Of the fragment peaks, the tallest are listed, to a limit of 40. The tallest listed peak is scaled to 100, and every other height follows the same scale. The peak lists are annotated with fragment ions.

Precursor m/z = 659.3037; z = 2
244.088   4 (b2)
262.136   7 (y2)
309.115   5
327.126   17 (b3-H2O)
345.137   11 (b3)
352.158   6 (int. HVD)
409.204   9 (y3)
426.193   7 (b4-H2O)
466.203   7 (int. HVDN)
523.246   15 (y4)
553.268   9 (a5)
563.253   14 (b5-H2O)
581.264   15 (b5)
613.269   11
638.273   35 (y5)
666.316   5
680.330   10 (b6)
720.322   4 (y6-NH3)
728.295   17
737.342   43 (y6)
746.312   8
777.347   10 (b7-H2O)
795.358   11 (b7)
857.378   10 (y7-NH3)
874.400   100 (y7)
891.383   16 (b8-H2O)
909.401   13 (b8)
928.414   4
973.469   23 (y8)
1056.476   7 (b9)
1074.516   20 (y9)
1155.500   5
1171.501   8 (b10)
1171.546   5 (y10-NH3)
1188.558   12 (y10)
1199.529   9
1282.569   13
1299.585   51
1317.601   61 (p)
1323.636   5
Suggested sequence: ENTVHVDNFDK (99%)
Precursor error: -5.2 ppm | Cleavages seen: 10 of 10 | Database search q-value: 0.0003 | Protein match: Collagen alpha-5(VI) chain (Col6a5, A6H584) | Position in protein: 1001-1011 | Order not fixed by the main ion series: none

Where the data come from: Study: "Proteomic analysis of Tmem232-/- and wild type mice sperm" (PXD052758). Organism(s): Mus musculus. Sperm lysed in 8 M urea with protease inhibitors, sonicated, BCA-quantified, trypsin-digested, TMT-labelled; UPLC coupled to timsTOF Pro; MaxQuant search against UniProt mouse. Conditions of this sample: material: sperm from caudal epididymis; time: 8 weeks old; multiplexed genotypes: Tmem232 knockout and wild type. Digestion protease: trypsin. Data acquired on timsTOF Pro. These are deconvoluted peaks, so an ion of higher charge, the precursor included, can appear at its 1+ m/z.